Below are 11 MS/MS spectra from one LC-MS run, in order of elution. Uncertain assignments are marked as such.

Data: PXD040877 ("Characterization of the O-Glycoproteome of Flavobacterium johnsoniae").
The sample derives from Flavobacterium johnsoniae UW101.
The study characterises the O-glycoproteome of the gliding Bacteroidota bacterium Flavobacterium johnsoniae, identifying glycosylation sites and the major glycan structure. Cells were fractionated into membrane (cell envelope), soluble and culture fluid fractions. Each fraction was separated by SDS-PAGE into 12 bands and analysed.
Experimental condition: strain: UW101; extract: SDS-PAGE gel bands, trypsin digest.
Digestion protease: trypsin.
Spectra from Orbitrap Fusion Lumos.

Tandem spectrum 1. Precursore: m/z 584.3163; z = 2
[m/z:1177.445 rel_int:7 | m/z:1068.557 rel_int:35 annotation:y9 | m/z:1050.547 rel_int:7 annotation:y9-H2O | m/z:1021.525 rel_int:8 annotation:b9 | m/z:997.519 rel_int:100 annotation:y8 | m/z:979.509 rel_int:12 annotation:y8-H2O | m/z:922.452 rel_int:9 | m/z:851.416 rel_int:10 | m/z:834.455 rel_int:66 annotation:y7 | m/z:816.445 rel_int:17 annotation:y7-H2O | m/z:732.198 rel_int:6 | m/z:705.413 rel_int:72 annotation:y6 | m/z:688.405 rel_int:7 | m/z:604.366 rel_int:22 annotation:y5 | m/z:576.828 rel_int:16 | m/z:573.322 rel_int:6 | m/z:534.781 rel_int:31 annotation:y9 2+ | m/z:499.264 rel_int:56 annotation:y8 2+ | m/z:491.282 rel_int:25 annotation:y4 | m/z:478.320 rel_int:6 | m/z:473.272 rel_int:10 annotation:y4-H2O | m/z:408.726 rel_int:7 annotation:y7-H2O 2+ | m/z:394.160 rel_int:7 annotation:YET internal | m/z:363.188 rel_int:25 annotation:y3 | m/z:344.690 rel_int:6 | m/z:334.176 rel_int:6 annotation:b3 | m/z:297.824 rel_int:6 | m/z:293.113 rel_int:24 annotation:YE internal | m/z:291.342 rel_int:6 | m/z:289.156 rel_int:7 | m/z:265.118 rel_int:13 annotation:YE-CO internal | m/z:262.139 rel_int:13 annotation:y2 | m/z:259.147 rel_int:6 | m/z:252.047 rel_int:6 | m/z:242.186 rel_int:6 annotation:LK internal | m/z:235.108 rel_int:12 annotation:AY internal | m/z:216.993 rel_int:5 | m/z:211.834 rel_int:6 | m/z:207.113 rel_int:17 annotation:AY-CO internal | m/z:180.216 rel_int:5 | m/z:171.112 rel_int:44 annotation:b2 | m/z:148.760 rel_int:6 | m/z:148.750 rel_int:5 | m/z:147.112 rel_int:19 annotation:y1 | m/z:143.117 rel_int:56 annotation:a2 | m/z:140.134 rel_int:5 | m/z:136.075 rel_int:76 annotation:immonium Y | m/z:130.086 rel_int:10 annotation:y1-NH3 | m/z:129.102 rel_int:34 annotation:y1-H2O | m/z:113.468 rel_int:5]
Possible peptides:
- VAYETLKTDK | high
Formula: C52H86N12O18 | Precursor error: -0.2 ppm | Source protein: Lipid/polyisoprenoid-binding YceI-like domain-containing protein (Fjoh_1780, A5FJ04) | Measured neutral mass: 1166.618 Da

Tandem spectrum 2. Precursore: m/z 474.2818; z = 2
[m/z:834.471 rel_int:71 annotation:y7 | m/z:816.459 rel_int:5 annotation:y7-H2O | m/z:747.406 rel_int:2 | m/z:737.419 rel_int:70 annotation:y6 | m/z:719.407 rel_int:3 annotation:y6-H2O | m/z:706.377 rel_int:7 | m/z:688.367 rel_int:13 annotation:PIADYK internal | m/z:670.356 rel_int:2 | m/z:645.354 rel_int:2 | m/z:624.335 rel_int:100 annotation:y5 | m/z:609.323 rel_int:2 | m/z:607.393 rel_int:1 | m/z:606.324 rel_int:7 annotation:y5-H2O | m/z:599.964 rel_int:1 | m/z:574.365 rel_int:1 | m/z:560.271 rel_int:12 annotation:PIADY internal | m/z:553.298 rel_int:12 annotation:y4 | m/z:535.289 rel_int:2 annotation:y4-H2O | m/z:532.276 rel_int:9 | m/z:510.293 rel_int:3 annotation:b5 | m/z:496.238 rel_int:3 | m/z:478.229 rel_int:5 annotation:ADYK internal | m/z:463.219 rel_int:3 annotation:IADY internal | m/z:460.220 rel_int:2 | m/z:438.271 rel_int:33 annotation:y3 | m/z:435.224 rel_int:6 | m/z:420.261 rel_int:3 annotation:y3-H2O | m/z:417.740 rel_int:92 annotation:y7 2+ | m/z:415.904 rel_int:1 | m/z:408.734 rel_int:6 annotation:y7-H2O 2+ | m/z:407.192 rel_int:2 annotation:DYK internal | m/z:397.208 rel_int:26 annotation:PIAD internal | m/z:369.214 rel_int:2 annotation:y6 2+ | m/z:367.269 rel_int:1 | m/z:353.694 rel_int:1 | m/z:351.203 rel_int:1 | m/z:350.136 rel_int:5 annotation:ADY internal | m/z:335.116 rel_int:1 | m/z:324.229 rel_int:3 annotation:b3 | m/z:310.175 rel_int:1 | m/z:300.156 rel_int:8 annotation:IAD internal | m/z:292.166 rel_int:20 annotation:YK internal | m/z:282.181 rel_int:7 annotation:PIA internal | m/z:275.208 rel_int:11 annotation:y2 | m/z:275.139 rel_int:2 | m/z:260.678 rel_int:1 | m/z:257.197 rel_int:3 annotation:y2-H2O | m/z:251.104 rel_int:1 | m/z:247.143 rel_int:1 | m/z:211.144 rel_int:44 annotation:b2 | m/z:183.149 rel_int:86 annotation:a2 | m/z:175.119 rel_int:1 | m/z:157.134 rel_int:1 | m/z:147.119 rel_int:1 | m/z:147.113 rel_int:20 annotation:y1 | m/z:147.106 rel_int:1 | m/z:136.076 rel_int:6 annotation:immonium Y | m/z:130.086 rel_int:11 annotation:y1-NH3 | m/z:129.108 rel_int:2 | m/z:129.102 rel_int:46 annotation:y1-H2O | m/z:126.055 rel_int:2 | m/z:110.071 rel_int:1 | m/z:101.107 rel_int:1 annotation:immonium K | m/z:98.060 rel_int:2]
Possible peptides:
- IPIADYKK | high
Formula: C45H74N10O12 | Precursor error: +0.3 ppm | Source protein: PKD domain containing protein (Fjoh_2080, A5FI55) | Measured neutral mass: 946.549 Da

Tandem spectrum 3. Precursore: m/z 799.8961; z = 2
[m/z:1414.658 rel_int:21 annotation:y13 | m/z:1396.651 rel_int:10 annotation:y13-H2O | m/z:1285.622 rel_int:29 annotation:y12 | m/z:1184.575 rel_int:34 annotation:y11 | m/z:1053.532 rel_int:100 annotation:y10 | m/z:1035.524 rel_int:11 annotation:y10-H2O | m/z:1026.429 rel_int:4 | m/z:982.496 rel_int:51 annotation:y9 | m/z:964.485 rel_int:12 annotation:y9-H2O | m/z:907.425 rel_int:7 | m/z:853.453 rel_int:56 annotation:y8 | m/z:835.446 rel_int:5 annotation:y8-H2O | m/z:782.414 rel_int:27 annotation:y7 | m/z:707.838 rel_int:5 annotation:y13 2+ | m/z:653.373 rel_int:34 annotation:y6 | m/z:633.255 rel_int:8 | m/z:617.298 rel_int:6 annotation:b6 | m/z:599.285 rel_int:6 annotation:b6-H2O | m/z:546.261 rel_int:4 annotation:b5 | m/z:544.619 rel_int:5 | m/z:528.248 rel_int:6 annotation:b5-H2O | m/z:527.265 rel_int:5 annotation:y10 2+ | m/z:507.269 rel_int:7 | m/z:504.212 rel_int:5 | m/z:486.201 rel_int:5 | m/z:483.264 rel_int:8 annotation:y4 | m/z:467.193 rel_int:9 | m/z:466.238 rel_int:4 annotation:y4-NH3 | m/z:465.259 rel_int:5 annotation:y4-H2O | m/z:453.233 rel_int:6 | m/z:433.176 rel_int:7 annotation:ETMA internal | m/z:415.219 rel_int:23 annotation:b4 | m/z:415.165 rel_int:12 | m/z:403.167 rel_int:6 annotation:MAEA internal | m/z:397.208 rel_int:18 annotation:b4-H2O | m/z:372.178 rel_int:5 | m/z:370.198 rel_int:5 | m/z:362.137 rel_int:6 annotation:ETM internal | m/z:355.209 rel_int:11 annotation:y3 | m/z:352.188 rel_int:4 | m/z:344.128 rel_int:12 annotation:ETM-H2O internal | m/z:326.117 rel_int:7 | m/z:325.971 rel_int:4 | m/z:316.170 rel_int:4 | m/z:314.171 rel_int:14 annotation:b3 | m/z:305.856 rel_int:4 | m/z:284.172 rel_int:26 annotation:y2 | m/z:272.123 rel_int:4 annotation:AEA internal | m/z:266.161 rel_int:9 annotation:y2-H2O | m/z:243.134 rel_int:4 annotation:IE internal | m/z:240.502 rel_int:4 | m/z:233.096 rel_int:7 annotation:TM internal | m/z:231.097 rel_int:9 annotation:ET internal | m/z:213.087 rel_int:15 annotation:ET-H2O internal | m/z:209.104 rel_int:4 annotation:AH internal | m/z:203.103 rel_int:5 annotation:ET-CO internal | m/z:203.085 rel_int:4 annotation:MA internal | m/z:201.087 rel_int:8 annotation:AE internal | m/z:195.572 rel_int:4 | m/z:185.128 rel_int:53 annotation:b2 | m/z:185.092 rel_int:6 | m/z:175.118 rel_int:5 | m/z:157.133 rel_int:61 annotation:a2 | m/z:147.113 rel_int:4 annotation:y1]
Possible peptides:
- AIETMAEAEGLQAHK | high
Formula: C67H111N19O24S | Precursor error: +0.4 ppm | Source protein: Histidinol dehydrogenase (hisD, A5FFW5) | Measured neutral mass: 1597.778 Da

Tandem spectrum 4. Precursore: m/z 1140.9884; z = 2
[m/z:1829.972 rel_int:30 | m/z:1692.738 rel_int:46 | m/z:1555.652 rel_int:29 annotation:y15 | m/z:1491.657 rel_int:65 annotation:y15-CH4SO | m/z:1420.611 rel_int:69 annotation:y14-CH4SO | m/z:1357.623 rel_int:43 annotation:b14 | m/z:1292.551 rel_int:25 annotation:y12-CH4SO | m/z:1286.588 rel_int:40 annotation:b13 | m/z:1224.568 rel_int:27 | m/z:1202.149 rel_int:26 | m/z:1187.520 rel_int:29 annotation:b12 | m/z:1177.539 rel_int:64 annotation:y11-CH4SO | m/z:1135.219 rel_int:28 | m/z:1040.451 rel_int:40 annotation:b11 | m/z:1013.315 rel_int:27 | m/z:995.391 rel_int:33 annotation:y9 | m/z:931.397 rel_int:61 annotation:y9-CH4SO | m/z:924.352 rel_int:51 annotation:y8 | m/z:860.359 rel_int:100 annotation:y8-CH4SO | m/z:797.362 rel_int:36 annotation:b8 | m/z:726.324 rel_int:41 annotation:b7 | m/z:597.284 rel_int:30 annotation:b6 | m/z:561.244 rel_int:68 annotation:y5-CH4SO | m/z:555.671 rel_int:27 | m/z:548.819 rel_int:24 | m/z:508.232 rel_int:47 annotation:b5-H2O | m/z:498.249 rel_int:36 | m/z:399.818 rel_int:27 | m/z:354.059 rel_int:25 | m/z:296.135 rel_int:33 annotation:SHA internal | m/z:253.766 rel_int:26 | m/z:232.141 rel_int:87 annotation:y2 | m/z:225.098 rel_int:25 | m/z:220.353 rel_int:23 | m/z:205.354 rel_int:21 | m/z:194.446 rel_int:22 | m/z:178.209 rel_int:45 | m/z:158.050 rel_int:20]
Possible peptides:
- MAVSHAEAGADFVAPSDM(ox)MDGR | low
- MAVSHAEAGADFVAPSDMM(ox)DGR | low
Source protein: Delta-aminolevulinic acid dehydratase (Fjoh_0957, A5FLC6) | Measured neutral mass: 2279.962 Da

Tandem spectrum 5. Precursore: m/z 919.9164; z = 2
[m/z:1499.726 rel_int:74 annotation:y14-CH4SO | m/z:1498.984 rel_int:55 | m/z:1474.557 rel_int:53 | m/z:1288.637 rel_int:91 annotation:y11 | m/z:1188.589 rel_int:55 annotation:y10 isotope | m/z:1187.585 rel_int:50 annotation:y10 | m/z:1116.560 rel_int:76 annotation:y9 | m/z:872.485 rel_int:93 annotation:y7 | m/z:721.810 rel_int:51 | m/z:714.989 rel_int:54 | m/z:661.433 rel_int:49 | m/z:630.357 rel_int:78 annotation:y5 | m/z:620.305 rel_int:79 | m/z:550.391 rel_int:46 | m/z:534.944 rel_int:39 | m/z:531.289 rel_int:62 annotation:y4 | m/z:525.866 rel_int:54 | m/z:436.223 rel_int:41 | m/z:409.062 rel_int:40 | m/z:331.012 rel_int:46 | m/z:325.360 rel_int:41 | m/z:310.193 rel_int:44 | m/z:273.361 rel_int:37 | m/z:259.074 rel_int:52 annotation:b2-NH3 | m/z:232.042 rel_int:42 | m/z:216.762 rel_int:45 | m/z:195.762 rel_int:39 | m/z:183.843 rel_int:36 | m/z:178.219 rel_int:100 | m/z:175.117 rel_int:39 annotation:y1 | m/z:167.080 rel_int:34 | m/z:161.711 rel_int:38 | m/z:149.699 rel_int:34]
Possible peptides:
- QM(ox)AGM(ox)TAEDLEVLNER | fairly high
Formula: C73H123N21O30S2 | Precursor error: -0.2 ppm | Source protein: Peptidase S41, subfamily S41A unassigned peptidases (Fjoh_0093, A5FNT1) | Measured neutral mass: 1837.818 Da

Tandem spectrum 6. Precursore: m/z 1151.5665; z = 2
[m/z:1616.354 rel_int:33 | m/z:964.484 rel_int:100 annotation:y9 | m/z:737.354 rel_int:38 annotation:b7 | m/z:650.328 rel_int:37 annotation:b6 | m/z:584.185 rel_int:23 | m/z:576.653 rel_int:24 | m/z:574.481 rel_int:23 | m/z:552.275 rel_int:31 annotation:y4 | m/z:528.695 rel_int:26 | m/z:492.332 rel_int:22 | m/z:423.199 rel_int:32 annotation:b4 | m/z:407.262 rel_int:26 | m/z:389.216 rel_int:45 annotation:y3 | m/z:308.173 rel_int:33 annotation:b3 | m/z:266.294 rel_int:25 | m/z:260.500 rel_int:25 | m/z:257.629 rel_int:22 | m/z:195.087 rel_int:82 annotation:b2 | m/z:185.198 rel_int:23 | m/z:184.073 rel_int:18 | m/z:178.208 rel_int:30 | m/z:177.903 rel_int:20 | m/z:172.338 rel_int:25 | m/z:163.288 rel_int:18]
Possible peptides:
- GHLDNISNNM(ox)LIGAVNAYNQK | fairly high
Formula: C97H156N30O33S | Precursor error: +0.6 ppm | Source protein: Aconitate hydratase A (Fjoh_1952, A5FII8) | Measured neutral mass: 2301.118 Da

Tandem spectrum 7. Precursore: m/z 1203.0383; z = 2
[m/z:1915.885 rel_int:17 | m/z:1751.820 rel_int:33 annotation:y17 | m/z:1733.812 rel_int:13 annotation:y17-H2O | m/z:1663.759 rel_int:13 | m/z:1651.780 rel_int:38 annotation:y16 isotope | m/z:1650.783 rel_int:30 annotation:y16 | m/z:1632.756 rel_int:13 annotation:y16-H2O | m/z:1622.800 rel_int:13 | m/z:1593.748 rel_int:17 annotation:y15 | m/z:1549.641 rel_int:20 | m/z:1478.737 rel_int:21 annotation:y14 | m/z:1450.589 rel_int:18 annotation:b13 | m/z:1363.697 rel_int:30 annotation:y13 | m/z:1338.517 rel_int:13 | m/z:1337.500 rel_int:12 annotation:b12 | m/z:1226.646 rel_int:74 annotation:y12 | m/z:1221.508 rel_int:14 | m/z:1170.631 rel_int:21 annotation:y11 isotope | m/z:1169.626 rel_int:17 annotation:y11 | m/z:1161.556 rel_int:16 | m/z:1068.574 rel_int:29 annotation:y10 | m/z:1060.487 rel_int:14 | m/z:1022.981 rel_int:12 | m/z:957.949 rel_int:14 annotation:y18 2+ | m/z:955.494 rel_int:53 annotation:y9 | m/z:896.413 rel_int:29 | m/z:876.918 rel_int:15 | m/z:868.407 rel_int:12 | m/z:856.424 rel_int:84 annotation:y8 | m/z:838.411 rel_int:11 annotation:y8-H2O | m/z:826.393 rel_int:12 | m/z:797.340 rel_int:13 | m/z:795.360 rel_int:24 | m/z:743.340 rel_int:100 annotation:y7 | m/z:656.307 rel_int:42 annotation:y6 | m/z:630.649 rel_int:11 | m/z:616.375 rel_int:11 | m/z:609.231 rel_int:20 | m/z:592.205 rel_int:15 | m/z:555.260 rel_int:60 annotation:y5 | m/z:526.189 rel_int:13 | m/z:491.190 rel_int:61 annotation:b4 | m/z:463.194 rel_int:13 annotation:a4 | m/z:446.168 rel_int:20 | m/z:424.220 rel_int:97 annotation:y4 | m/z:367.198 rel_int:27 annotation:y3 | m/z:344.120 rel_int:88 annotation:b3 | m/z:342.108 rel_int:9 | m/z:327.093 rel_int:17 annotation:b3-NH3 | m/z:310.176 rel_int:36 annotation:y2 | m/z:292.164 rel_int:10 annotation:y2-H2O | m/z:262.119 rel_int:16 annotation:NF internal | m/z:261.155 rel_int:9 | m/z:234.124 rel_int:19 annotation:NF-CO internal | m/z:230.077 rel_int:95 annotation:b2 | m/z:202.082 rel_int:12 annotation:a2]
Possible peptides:
- NDNFYTGDDHGTLVLSTMGGYK | high
Formula: C104H153N27O37S | Precursor error: -0.9 ppm | Source protein: Peptidase S8 and S53, subtilisin, kexin, sedolisin (Fjoh_2389, A5FHB0) | Measured neutral mass: 2404.062 Da

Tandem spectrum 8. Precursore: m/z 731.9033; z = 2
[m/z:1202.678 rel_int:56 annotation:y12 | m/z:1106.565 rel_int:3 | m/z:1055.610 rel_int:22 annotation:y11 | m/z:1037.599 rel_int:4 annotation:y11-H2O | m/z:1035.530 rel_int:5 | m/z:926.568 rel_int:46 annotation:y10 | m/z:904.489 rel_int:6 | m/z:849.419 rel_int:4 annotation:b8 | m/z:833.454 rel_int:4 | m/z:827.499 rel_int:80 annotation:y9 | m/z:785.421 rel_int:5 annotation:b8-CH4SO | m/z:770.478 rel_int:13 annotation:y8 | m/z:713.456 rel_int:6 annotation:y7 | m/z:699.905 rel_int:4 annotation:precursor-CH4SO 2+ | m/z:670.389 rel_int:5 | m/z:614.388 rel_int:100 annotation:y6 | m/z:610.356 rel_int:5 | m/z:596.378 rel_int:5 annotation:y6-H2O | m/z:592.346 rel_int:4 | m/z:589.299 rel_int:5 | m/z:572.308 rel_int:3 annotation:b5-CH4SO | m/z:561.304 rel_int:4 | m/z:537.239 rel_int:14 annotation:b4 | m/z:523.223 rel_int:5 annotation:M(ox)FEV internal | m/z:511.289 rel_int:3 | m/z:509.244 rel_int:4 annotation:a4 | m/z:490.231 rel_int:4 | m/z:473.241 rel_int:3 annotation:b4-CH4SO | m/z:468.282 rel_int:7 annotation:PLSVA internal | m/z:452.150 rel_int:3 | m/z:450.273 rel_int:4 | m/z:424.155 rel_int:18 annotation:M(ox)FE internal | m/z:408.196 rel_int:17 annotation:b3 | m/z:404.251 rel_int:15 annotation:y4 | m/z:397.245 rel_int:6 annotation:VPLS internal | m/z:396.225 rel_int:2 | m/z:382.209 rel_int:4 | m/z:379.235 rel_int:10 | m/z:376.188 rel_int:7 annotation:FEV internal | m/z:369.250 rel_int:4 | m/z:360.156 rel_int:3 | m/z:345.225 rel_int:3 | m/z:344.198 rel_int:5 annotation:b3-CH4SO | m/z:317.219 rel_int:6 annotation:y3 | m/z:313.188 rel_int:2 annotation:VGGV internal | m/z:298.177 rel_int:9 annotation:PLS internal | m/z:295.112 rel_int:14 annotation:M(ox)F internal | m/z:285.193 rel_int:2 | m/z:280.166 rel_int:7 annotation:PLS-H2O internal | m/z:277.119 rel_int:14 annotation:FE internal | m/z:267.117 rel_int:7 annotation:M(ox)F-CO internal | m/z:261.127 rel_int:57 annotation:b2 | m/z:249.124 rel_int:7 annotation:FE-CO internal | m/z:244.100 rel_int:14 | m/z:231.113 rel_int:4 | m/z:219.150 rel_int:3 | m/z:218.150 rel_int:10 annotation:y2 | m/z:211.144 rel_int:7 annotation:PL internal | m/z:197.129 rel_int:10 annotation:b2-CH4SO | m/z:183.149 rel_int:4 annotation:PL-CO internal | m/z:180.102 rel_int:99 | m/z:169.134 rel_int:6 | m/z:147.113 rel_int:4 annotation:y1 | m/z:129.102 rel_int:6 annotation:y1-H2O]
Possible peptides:
- IM(ox)FEVGGVPLSVAK | high
Formula: C67H111N15O19S | Precursor error: +1.3 ppm | Source protein: Large ribosomal subunit protein uL16 (rplP, A5FMZ3) | Measured neutral mass: 1461.792 Da
Another precursor seems to contribute: ENLAMAYPLDLGR, charge 2, m/z 731.87; its peaks: y3 345.225, y6 670.389, y7 833.454, y8 904.489, y9 1035.530, y10 1106.565

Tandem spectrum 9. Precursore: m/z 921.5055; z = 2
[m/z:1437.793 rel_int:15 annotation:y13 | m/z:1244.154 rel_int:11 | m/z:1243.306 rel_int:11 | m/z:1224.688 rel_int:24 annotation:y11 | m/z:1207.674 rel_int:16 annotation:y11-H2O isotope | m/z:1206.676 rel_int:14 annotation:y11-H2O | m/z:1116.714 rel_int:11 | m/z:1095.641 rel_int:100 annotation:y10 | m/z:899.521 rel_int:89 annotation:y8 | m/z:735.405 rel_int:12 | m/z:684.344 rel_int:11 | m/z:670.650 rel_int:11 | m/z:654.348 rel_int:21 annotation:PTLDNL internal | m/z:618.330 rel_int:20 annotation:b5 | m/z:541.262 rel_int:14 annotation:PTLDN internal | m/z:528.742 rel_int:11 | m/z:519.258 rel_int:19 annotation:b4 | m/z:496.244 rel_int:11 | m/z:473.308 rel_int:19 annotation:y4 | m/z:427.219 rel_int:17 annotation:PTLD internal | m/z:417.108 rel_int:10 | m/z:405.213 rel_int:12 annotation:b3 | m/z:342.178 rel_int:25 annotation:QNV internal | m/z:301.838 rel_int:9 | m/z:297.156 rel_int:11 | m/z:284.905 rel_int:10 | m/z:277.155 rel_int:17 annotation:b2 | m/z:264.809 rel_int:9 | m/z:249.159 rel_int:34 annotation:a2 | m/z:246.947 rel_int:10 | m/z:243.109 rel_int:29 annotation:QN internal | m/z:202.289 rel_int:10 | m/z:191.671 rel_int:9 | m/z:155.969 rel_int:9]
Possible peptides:
- YIQNVEPVPTLDNLVK | fairly high
Formula: C84H136N20O26 | Precursor error: +1.6 ppm | Source protein: Uncharacterized protein (Fjoh_2067, A5FI73) | Measured neutral mass: 1840.996 Da

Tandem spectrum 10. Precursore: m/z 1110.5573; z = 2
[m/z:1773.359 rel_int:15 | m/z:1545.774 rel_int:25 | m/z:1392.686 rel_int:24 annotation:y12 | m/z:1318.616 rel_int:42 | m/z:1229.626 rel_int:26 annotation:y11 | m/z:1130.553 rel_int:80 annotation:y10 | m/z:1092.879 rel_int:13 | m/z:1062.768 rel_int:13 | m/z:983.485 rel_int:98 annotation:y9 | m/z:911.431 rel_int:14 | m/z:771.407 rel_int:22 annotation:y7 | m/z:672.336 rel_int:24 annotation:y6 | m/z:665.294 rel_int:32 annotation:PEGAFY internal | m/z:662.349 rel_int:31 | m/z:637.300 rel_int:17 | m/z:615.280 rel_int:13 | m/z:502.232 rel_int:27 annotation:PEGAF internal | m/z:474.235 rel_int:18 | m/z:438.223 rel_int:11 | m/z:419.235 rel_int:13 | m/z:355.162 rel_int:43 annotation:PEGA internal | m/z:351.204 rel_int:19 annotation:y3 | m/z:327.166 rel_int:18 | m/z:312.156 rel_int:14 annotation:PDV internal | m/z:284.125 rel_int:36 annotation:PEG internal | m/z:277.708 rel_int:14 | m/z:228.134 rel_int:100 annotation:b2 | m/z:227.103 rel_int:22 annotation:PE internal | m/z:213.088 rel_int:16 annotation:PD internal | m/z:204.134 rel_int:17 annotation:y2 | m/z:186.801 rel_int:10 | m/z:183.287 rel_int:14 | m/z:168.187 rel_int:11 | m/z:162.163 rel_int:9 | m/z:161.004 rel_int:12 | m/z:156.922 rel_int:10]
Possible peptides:
- INVPEGAFYVFPDVSSFFGK | fairly high
Formula: C108H150N22O29 | Precursor error: +2.8 ppm | Source protein: Aminotransferase (Fjoh_1747, A5FJ40) | Measured neutral mass: 2219.100 Da

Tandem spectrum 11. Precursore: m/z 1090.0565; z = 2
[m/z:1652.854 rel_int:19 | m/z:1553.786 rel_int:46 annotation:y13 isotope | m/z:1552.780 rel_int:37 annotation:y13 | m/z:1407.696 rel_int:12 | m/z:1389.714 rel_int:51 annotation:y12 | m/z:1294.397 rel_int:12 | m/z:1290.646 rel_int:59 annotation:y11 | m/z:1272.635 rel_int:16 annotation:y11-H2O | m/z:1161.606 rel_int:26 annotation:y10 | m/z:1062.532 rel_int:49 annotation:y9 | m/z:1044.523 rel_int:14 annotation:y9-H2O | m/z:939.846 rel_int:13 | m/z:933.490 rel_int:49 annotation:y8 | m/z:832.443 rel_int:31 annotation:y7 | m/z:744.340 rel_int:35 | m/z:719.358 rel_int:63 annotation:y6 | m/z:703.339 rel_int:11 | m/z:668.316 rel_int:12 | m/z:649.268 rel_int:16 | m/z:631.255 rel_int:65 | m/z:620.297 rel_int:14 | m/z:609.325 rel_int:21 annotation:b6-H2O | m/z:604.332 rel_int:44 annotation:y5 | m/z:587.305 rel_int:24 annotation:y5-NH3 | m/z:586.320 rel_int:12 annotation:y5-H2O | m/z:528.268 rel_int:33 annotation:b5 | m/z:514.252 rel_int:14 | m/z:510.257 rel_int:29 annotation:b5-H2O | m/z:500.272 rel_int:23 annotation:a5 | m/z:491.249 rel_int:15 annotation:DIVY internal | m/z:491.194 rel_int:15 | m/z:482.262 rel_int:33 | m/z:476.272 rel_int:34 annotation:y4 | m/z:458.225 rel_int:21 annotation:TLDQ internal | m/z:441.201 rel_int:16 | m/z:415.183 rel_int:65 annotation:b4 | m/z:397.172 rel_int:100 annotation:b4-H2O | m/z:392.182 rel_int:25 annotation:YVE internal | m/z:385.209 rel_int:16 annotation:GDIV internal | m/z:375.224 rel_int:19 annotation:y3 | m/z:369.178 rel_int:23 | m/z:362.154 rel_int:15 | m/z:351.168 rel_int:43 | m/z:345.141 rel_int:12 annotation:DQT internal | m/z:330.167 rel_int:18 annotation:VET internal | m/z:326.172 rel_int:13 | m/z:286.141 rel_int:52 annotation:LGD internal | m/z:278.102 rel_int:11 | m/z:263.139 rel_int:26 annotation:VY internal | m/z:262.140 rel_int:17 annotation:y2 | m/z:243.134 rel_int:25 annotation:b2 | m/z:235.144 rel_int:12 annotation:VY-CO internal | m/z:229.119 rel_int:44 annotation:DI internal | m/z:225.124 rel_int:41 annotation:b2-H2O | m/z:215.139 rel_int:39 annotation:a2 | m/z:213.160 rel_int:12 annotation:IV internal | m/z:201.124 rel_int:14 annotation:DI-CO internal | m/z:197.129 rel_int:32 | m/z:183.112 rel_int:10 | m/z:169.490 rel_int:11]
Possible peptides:
- ELGDIVYVEVETLDQTLDK | high
Formula: C96H155N21O36 | Precursor error: +1.9 ppm | Source protein: Glycine cleavage system H protein (gcvH, Q5I6C6) | Measured neutral mass: 2178.098 Da